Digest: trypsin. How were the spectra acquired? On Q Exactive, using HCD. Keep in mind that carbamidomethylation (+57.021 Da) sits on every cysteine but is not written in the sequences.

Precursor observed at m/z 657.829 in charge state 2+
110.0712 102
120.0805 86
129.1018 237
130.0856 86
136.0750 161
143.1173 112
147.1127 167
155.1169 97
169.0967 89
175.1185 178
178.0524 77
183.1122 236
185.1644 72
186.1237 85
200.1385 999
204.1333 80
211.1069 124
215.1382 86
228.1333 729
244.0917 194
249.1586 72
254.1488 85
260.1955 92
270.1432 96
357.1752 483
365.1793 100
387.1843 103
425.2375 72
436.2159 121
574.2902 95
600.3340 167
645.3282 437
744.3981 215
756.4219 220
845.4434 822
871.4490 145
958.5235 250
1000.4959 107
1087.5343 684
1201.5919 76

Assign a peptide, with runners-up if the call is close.
NLSEDVGPDQLK
Confidence: secure
Other contenders: none

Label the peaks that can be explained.
  147.1127 y1 +K
  260.1955 y2 +L
  600.3340 y5 +PDQ
  756.4219 y7 +VG
  871.4490 y8 +D
  1000.4959 y9 +E
  1087.5343 y10 +S
  228.1333 b2 +NL
  129.1018 y1-18
  130.0856 y1-17
  211.1069 b2-17
  200.1385 a2
  244.0917 internal-DQ
  254.1488 internal-VGP
  357.1752 internal-DQL

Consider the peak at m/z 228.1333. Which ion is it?
Assignment for m/z 228.1333: b2, i.e. the first 2 residues (NL), charge 1+.

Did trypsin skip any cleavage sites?
There are none.

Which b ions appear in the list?
b2.

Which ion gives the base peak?
Ion: a2. m/z: 200.1385. Corresponds to the first 2 residues (NL), charge 1+, minus CO.